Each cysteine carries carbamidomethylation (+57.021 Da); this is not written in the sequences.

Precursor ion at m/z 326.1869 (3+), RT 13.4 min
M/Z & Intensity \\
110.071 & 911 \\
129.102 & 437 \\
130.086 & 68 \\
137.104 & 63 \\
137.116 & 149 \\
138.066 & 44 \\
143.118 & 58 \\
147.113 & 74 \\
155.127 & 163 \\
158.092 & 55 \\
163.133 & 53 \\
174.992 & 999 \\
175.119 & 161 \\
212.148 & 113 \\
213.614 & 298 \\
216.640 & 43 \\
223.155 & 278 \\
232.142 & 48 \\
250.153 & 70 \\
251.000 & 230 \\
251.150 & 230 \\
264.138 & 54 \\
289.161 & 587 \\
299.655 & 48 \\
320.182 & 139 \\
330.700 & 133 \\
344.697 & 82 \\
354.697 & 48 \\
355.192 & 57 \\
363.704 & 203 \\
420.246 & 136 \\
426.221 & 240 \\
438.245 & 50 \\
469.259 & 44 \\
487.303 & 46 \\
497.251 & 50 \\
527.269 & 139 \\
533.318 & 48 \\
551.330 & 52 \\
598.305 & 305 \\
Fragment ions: {"110.071": "immonium H", "289.161": "y3", "598.305": "y6", "213.614": "y4 2+", "223.155": "a2", "426.221": "y4", "251.150": "b2", "363.704": "y7 2+", "175.119": "y1", "320.182": "parent-H2O 3+", "527.269": "y5", "420.246": "y8 2+", "344.697": "b6 2+", "355.192": "y7-NH3 2+", "158.092": "y1-NH3", "264.138": "y5 2+", "551.330": "b5", "438.245": "internal KATH", "299.655": "y6 2+", "533.318": "b5-H2O", "354.697": "y7-H2O 2+", "232.142": "y2", "216.640": "b4-H2O 2+"}
Ranking:
  HLKATHGGR, probability 0.99
Mods: none; Molecular formula: C41H69N17O11; Calculated monoisotopic mass: 975.5362 Da; Intensity explained: 60%; Protein match: Adenine phosphoribosyltransferase (APRT, P07741); Location: 49-57; Protein's organism: Homo sapiens; Neutral mass: 975.539 Da; Residues whose order the peaks leave open: none

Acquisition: The sample originates from Homo sapiens. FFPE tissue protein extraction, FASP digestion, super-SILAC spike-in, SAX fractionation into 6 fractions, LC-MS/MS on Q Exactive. Sample conditions: material: FFPE prostate tissue; extract: whole cell protein extract; method: super-SILAC spike-in, SAX fractionation, Q Exactive. Proteins were cut into peptides with trypsin. The fragments were produced by HCD.